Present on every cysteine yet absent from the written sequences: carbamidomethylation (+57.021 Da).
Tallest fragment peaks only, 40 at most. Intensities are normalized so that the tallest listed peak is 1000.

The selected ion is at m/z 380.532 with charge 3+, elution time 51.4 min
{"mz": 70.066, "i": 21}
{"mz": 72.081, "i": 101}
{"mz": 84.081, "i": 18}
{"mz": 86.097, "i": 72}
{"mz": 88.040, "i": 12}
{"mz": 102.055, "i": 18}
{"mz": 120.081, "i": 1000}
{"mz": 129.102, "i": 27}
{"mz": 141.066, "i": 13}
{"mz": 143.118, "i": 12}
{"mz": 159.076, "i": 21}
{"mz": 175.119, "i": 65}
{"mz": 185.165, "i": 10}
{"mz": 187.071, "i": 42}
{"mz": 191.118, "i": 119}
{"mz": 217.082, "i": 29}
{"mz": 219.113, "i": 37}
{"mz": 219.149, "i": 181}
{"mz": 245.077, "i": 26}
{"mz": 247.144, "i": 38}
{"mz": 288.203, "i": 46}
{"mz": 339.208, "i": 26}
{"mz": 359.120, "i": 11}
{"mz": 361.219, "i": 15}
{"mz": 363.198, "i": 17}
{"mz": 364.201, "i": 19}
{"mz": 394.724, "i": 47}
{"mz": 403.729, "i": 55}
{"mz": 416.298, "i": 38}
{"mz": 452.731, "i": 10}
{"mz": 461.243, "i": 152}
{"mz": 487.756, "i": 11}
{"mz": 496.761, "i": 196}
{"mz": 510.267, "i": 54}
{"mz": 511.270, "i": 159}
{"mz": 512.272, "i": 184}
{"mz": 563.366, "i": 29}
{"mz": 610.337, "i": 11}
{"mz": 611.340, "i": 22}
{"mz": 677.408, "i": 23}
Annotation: y1 175.119 | y2 288.203 | y3 416.298 | y4 563.366 | y5 677.408 | y5^2 339.208 | y6^2 403.729 | y7^2 461.243 | y8^2 496.761 | b2 219.113 | y6-18^2 394.724 | y7-17^2 452.731 | y8-18^2 487.756 | a2 191.118 | int(AD-28) 159.076 | int(AD) 187.071 | int(DE-28) 217.082 | int(DE) 245.077 | int(DEN) 359.120 | immonium K-17 84.081 | immonium L/I 86.097 | immonium D 88.040 | immonium E 102.055 | immonium F 120.081
Putative peptide: FADENFKLR, 0.99
Modifications: none
Molecular formula: C52H78N14O15
Matched intensity: 70%
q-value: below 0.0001
Residues the ladder does not order: none

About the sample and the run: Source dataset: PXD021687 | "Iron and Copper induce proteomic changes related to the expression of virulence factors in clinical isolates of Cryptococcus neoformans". The analysed material came from Cryptococcus neoformans VNI. The sample: strain: clinical isolate 2807 (VNI); material: cytoplasmic protein extract of yeast cells; medium: minimal medium. The proteins had been digested by trypsin. Acquisition was done on Q Exactive HF.